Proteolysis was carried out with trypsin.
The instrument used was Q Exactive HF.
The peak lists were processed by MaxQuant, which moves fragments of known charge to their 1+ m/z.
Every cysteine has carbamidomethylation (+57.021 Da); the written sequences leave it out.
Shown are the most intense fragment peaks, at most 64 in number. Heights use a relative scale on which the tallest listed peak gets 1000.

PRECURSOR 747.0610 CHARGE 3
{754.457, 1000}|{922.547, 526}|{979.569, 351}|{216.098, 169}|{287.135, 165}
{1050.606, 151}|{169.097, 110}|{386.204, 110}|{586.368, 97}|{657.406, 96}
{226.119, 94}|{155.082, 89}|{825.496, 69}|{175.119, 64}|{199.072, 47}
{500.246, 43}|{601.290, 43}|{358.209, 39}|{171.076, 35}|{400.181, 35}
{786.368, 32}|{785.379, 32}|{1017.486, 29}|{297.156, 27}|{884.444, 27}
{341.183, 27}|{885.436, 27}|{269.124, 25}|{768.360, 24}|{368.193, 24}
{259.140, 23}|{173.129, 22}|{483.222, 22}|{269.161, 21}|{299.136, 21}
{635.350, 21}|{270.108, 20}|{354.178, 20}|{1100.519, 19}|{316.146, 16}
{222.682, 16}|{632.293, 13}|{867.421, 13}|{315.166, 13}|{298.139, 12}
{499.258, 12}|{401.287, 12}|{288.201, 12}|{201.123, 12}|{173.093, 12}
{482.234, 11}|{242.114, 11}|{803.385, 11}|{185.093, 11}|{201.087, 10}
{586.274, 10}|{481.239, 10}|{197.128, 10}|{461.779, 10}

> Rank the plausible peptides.
SGAAVNTTTVDTAAGPAPAGQLIR
Match confidence: 99%

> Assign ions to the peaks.
754.457 = y7, 922.547 = y9, 979.569 = y10, 216.098 = b3, 287.135 = b4, 1050.606 = y11, 169.097 = internal PA, 386.204 = b5, 586.368 = y5, 657.406 = y6, 226.119 = internal AGP, 155.082 = internal GP, 825.496 = y8, 175.119 = y1, 500.246 = b6, 601.290 = b7, 358.209 = a5, 786.368 = b9-17, 785.379 = b9-18, 1017.486 = b11, 297.156 = internal AAGP, 884.444 = b10-18, 885.436 = b10-17, 269.124 = b4-18, 368.193 = b5-18, 259.140 = a4, 173.129 = internal TV-28, 483.222 = b6-17, 354.178 = internal PAGQ, 1100.519 = b12-18, 315.166 = internal VNT, 401.287 = y3, 288.201 = y2, 201.123 = internal TV, 173.093 = internal TA, 482.234 = b6-18, 803.385 = b9, 461.779 = y9(2+)

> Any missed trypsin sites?
None.

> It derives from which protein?
LsmAD domain-containing protein (VDGE_04056, A0A444SAE2), residues 662 to 685 (not unique: other genes encoding it, 1).

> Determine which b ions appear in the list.
b3, b4, b5, b6, b7, b9 and b11.